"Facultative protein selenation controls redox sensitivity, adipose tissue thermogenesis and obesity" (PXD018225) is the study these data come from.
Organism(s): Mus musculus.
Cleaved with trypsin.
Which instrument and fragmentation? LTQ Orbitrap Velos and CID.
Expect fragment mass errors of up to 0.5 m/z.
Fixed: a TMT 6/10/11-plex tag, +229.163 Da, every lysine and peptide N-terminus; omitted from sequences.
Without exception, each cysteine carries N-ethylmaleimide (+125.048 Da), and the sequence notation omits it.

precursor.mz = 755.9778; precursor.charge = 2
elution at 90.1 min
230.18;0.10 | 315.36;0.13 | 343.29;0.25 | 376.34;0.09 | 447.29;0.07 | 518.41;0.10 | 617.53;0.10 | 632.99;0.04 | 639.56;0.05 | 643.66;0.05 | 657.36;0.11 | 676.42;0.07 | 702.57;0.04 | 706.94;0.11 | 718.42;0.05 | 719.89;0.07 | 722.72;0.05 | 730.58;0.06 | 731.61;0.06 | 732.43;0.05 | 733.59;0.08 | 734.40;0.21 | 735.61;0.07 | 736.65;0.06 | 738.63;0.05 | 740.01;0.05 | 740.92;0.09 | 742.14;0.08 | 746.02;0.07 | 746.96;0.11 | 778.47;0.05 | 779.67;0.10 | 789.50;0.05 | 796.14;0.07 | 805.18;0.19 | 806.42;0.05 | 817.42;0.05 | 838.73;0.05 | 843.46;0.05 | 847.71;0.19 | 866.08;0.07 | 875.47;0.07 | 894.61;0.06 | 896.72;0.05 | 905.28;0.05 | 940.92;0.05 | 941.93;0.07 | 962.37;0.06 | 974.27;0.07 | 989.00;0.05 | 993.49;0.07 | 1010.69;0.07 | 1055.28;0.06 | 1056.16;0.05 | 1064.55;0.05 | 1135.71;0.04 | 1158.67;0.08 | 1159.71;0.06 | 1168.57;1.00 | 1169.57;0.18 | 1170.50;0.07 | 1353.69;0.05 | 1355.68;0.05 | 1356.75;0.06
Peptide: IPCLIVAAK
Conf.: 99%
Chemical formula: C65[13C]8H125N13[15N]2O16S
Precursor error: +3.4 ppm
Protein match: Mitochondrial Rho GTPase 1 (Rhot1, Q8BG51)
Organism: Mus musculus
Observed mass: 1509.941 Da
Order not fixed by the main ion series: P2-L4
Matched peaks:
ion	m/z
y_8+	1168.57
b_1+	343.29
y_8+ iso1	1169.57
a_1+	315.36
prec-H2O++	746.96
y_4+	617.53
y_3+	518.41
y_1+	376.34
y_2+	447.29
y_5+	730.58
b_5+	894.61
b_7+	1064.55
b_8+	1135.71